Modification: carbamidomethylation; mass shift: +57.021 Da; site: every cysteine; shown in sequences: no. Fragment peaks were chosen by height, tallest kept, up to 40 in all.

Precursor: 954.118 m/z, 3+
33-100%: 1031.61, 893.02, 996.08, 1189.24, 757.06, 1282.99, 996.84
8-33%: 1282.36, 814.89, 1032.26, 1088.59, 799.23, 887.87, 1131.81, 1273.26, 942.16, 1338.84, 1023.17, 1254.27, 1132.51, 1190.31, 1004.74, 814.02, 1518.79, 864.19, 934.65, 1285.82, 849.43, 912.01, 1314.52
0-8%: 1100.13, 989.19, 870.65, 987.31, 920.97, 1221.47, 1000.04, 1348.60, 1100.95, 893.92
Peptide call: ALLGEDSLASEFDNPAYLYDEPM[Oxidation]RK [90%]
Formula: C126H190N30O44S; Theoretical neutral mass: 2859.3273 Da; Backbone bonds with an ion: 8 of 24; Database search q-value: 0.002
Fragment assignments: y17++ at 1031.61; y23+++ at 893.02; y16++ at 996.08; y20++ at 1189.24; y12++ at 757.06; y22++ at 1282.36; b8 at 799.23; y14++ at 887.87; y19++ at 1131.81; y22-H2O++ at 1273.26; y23++ at 1338.84; b9 at 870.65; b13 at 1348.60

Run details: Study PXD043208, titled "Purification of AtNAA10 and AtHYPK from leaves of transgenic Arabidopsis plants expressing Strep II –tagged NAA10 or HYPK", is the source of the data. Organism(s): Arabidopsis thaliana. Recorded for this sample: material: leaf; time: 6 weeks after germination; medium: soil, short-day; extract: Strep-Tactin XT affinity pull-down eluate. Protein digestion was performed with trypsin. Mass spectrometer Q Exactive HF, fragmentation CID. Low-resolution MS/MS; allow 0.5 m/z on fragment masses.